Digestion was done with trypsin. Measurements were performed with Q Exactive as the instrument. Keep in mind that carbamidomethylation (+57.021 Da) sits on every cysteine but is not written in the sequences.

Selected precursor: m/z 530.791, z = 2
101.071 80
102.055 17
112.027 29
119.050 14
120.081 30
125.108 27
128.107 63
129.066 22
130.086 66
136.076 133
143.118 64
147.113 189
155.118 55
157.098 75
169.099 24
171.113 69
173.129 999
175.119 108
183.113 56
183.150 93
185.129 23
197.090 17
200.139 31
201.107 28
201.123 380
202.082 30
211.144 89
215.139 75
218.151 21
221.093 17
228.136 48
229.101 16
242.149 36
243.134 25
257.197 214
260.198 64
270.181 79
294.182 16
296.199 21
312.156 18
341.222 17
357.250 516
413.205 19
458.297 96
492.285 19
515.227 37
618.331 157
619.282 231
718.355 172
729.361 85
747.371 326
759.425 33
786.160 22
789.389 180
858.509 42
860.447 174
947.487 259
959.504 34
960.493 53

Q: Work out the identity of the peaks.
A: 147.113 (y1), 260.198 (y2), 357.250 (y3), 458.297 (y4), 618.331 (y5), 747.371 (y6), 860.447 (y7), 947.487 (y8), 201.123 (b2), 130.086 (y1-NH3), 729.361 (y6-H2O), 183.113 (b2-H2O), 296.199 (b3-H2O), 173.129 (a2), 183.150 (internal-PL-CO), 211.144 (internal-PL), 215.139 (internal-IE-CO), 243.134 (internal-IE), 102.055 (Imm-E)

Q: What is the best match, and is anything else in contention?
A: {"LSIECTPLK": "99%"}

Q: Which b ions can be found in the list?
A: b2.

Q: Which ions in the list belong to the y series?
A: y1, y2, y3, y4, y5, y6, y7 and y8.

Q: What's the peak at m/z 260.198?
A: m/z 260.198 = y2; the last 2 residues (LK), charge 1+.